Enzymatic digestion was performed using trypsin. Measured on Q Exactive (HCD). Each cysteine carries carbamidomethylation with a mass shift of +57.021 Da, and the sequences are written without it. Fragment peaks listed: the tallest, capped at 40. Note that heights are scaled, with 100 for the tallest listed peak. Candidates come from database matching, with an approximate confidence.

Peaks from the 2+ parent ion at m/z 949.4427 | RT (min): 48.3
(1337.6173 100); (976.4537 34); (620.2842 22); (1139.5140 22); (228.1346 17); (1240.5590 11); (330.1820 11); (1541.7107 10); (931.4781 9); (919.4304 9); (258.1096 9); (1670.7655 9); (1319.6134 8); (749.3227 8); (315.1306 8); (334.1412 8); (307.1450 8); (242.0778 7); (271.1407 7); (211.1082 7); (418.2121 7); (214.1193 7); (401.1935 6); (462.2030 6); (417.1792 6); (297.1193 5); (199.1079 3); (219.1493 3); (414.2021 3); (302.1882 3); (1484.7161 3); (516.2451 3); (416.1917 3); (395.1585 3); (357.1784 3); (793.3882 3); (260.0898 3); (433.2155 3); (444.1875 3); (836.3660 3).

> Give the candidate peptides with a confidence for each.
VQEGFPTYGGLEGGAMER, firm

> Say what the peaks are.
199.1079 is int. PT, 211.1082 is b2-NH3, 228.1346 is b2, 258.1096 is int. QE, 297.1193 is int. QEG-H2O, 315.1306 is int. QEG, 334.1412 is int. EGF, 357.1784 is b3, 414.2021 is b4, 620.2842 is y6, 749.3227 is y7, 919.4304 is y9, 976.4537 is y10, 1139.5140 is y11, 1240.5590 is y12, 1319.6134 is y13-H2O, 1337.6173 is y13, 1541.7107 is y15, 1670.7655 is y16